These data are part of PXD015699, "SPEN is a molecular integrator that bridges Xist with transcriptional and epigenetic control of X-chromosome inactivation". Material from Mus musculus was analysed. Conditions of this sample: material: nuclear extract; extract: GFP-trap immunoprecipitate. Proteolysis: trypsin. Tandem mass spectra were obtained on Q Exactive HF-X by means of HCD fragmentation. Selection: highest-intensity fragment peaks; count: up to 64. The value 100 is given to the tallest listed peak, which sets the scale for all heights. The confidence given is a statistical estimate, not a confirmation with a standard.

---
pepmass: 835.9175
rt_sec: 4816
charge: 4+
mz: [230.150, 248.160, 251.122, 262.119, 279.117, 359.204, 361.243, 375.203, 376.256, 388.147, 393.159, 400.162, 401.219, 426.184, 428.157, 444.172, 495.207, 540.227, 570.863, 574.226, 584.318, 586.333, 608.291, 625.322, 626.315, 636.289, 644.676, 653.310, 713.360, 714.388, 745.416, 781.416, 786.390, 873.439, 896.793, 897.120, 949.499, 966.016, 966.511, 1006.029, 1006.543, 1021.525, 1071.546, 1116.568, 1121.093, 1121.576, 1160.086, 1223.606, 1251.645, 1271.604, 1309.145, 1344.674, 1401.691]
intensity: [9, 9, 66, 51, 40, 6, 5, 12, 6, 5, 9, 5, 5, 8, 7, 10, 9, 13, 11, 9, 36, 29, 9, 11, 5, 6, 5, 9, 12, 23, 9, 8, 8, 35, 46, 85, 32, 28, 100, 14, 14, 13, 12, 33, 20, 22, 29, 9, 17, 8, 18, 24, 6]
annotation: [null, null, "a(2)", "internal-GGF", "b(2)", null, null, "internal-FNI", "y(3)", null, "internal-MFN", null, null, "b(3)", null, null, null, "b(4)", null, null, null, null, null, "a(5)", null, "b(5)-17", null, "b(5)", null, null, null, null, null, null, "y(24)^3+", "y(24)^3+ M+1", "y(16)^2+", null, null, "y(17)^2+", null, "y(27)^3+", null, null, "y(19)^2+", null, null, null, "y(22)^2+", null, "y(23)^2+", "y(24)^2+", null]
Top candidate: FMFNIADGGFTELHSLWQNEERAATVTKK, probability 90%
PTMs: none
Chemical formula: C150H226N40O45S
Precursor mass error: +1.9 ppm
Intensity explained: 48%
Cleavages seen: 10 of 28
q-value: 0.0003
Residues whose order the peaks leave open: F1-M2, G8-F10, T11-E12, H14-V26, T27-K29